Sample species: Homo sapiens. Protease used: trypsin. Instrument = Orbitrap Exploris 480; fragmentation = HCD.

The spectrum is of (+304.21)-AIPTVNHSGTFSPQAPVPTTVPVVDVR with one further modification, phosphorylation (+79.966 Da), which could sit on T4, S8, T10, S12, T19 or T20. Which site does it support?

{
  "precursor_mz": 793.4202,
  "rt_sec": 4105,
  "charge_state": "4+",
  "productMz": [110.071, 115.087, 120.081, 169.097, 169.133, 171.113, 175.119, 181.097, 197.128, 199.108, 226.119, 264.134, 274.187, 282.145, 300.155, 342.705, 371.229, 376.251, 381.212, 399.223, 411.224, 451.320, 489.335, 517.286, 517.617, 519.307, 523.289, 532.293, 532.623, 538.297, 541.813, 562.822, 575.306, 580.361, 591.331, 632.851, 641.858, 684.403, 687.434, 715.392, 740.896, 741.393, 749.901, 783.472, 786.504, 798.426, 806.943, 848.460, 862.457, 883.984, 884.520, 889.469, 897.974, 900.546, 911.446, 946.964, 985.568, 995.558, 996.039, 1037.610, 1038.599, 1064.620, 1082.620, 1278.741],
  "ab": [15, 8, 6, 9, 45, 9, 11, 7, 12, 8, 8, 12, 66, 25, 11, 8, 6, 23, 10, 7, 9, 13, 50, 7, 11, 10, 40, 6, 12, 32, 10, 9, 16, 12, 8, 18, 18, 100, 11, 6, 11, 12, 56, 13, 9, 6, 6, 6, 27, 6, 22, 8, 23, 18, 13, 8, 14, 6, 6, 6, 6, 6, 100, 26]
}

For b10++ at 641.858 and b11++ at 715.392, S12 gives a match and placement on T10 gives none. Ion evidence (b8++ at 562.822, b9++ at 591.331 and b10++ at 641.858) fits S12, not S8. S12 fits y9 at 985.568, y10 at 1082.620 and y12 at 1278.741; the alternative, T19, fails to. Assigned site S12: (+304.21)-AIPTVNHSGTFS(+79.97)PQAPVPTTVPVVDVR.

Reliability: 0.95
Fragment assignments:
110.071  H immonium
120.081  F immonium
169.097  internal-AP
169.133  internal-PV-CO
171.113  internal-PT-CO
175.119  y1
181.097  internal-PT-H2O
197.128  internal-PV
199.108  internal-PT
226.119  internal-PQ
274.187  y2
282.145  internal-PTT-H2O
300.155  internal-PTT
342.705  y6++
376.251  b1
399.223  internal-VPTT
411.224  internal-PVVD
489.335  b2
519.307  b7++
541.813  y10++
562.822  b8++
591.331  b9++
632.851  b10-H2O++
641.858  b10++
684.403  y6
687.434  b4
715.392  b11++
749.901  b12-H3PO4++
783.472  y7
786.504  b5
798.426  b13-H3PO4++
862.457  b14-H3PO4++
884.520  y8
897.974  b15-H3PO4++
900.546  b6
911.446  b14++
946.964  b15++
985.568  y9
996.039  b17-H3PO4++
1037.610  b7
1082.620  y10
1278.741  y12